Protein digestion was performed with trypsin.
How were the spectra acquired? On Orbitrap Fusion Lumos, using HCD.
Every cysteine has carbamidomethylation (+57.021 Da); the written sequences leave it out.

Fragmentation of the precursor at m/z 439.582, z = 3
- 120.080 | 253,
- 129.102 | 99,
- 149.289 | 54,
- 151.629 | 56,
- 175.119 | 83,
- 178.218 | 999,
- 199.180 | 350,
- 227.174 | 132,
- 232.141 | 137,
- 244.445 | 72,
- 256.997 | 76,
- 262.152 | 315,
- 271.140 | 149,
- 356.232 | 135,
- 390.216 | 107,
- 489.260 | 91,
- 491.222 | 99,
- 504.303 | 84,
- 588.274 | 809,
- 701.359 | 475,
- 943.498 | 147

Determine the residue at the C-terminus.
It is arginine (R).

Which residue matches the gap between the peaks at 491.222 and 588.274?
The residue mass of proline (P) is 97.053, which matches the gap of 97.052.

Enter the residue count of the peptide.
10 residues long.

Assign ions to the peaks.
y1 +R (175.12); y2 +S (262.15); y4 +ND (491.22); y5 +P (588.27); y6 +L (701.36); y7 +K[GG] (943.50); b2 +II (227.17); b3-H2O (356.23); a2 (199.18); int. FK[GG] (390.22); imm(F) (120.08)

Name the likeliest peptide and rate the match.
IIFK[GG]LPNDSR - 0.99